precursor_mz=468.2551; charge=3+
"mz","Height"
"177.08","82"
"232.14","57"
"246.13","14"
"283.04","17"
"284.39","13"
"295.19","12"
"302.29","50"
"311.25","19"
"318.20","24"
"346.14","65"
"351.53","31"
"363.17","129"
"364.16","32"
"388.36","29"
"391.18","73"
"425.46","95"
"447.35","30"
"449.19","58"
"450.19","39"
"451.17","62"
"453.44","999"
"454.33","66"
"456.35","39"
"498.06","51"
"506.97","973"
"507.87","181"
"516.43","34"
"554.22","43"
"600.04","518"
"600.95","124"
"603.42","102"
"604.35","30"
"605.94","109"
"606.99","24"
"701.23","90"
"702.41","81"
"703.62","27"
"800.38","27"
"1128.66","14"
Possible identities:
1) (+57.02)-FWYFVSQLKK	0.90
Mods: carbamidomethylation on the N-terminus
Calculated monoisotopic mass: 1401.7445 Da
Precursor mass error: -0.7 ppm
Matched intensity: 51%
Backbone bonds with an ion: 8 of 9
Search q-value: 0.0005
Order taken from the database: none
Peak assignments: 506.97 (y8 2+), 600.04 (y9 2+), 363.17 (a2), 603.42 (y5), 425.46 (y7 2+), 701.23 (b4), 177.08 (a1), 391.18 (b2), 302.29 (y5 2+), 554.22 (b3), 516.43 (y4), 604.35 (y5 isotope), 388.36 (y3), 800.38 (b5), 1128.66 (b8)

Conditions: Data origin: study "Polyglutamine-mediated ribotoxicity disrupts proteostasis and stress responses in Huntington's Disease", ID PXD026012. The study covers Homo sapiens and Mus musculus. Sample conditions: method: CID, ion trap MS/MS peak list (MaxQuant). The digestion used trypsin. Expect fragment mass errors of up to 0.5 m/z.